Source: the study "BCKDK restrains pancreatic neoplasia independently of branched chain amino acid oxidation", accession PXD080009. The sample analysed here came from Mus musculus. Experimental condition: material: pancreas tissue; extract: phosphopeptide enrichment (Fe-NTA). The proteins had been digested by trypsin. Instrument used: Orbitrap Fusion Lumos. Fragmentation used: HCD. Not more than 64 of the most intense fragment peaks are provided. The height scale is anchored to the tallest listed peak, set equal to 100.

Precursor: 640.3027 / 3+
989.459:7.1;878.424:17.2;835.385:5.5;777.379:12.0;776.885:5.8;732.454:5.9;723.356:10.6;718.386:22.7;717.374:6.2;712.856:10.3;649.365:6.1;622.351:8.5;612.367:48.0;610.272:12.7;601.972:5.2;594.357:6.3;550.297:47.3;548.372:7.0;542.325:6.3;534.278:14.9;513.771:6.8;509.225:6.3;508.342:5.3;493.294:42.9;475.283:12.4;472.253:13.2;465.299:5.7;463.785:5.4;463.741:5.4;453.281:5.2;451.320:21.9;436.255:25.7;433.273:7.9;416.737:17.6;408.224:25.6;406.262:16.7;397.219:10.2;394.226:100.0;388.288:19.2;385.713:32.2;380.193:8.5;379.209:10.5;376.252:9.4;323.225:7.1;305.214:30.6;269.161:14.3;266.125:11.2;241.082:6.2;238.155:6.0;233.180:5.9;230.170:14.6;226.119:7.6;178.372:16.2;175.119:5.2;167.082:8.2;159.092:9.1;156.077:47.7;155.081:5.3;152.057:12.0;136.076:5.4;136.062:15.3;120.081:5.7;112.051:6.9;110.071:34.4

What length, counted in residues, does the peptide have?
13 residues long.

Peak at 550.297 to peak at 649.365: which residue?
Peak-to-peak difference 99.068; matches valine (V), residue mass 99.068.

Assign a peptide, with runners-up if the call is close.
[+304.2071]-MNVS[+79.9663]PQTGWHQLH (prob. 99%)

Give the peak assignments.
y1 156.077 | y2 269.161 | y3 397.219 | y4 534.278 | y6 777.379 | y7 878.424 | b1 436.255 | b2 550.297 | b3 649.365 | y3-H2O 379.209 | y3-NH3 380.193 | y8-NH3 989.459 | b4-H3PO4 718.386 | b10-H3PO4++ 712.856 | b11-H3PO4++ 776.885 | int GWHQ 509.225 | H immonium 110.071 | W immonium 159.092 | tag ion 305.214